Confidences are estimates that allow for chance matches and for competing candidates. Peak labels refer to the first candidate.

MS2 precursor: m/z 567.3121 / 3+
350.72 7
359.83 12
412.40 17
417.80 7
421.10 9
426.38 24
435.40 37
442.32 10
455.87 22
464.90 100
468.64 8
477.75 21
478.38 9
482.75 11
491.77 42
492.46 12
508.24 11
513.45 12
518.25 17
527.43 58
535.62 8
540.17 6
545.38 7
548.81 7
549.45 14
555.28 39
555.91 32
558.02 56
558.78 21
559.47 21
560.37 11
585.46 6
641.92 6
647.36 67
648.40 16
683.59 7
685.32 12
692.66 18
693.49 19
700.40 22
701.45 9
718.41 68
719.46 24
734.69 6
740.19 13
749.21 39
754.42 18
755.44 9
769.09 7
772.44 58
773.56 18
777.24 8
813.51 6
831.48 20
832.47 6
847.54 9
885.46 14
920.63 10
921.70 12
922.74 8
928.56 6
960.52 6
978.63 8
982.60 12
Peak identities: y5 560.37; y6 647.36; y7 718.41; y7++ 359.83; y8 831.48; y9 928.56; y9++ 464.90; y10++ 508.24; b3 412.40; b4 513.45; b6 685.32; b7 772.44; b8++ 435.40; b9 982.60; b9++ 491.77; b10++ 527.43; b14++ 749.21; y7-H2O 700.40; y8-H2O 813.51; y12-H2O++ 585.46; b7-H2O 754.42; b8-H2O++ 426.38; b13++ or y14-H2O++ 692.66; y6 iso1 648.40; y7 iso1 719.46; b7 iso1 773.56; y8 iso1 832.47
Proposed peptide: [+57.0215]-KLLTGDSPLASNELGK (prob. 0.60); else K[+57.0215]LLTGDSPLASNELGK (prob. 0.05)
Too few site-determining ions to place the modification firmly.
Precursor neutral mass: 1698.914 Da

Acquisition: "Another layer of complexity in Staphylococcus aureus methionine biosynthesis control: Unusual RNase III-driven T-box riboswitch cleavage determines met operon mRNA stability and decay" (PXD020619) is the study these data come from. The specimen is from Staphylococcus aureus subsp. aureus str. Newman. Proteins were cut into peptides with trypsin. Peptides were fragmented with CID. Fragments were measured at unit resolution, so match them within 0.5 m/z.